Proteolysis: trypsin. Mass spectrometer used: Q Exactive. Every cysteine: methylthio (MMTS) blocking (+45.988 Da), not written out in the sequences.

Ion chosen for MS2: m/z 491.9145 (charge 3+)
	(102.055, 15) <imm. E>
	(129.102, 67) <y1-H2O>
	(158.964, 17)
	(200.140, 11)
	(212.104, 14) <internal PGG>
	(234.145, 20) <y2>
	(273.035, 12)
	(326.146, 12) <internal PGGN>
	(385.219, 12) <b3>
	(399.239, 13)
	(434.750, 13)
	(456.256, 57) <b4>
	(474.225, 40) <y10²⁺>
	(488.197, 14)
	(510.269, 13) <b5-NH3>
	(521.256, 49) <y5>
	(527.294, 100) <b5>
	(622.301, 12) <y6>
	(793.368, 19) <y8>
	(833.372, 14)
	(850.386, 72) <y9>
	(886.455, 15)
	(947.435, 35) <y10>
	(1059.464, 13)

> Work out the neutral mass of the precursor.
Evaluating 3 × (m/z − 1.00728) gives 1472.722 Da.

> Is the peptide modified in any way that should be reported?
Modifications to report: none.

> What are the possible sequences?
KQQAAPGGNTSEASK
Certainty: 99%

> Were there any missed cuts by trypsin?
The peptide has 1, after K1.